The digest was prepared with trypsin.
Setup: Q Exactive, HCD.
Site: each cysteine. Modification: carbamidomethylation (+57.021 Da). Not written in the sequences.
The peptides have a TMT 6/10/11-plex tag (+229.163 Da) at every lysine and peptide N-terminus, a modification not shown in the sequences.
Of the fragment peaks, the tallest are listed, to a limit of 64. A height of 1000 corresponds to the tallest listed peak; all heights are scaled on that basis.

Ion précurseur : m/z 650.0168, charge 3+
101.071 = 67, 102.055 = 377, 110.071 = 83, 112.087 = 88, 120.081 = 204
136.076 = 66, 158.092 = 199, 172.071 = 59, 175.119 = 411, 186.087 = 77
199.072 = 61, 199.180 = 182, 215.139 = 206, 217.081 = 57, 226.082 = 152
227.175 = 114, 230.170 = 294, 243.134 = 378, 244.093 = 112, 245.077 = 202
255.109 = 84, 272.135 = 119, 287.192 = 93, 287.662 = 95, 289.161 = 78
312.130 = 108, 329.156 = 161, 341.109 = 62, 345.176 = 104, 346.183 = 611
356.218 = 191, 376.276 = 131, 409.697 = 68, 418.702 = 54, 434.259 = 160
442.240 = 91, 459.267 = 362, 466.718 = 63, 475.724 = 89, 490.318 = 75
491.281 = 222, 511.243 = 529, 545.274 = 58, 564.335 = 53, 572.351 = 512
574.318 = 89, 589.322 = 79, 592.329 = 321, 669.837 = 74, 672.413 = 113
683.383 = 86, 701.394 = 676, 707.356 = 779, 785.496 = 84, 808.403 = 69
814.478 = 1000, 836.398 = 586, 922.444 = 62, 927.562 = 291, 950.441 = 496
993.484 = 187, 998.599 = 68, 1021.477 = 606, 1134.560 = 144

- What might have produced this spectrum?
  GFGTDENAIIELLGNR
Assignment confidence: 0.99

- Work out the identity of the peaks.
  102.055,E immonium
112.087,R-NH3 immonium
120.081,F immonium
158.092,y(1)-NH3
172.071,internal-GN
175.119,y(1)
186.087,internal-NA
199.072,internal-TD-H2O
199.180,internal-II-CO
215.139,internal-IE-CO
217.081,internal-TD
226.082,internal-EN-H2O
227.175,internal-II
230.170,intact tag
243.134,internal-IE
244.093,internal-EN
245.077,internal-DE
272.135,y(2)-NH3
287.192,b(1)
289.161,y(2)
329.156,y(3)-NH3
346.183,y(3)
356.218,internal-IIE
434.259,b(2)
442.240,y(4)-NH3
459.267,y(4)
491.281,b(3)
564.335,a(4)
572.351,y(5)
574.318,b(4)-H2O
592.329,b(4)
683.383,y(6)-H2O
701.394,y(6)
707.356,b(5)
808.403,a(6)
814.478,y(7)
836.398,b(6)
922.444,a(7)
927.562,y(8)
950.441,b(7)
993.484,a(8)
998.599,y(9)
1021.477,b(8)
1134.560,b(9)

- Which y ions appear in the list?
  y1, y2, y3, y4, y5, y6, y7, y8 and y9.

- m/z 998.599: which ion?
  Peak at m/z 998.599, assigned y(9): the last 9 residues (AIIELLGNR), charge 1+.

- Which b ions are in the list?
  b1, b2, b3, b4, b5, b6, b7, b8 and b9.

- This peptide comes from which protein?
  Annexin (ANXA11, A0A669B9A7), residues 171 to 186.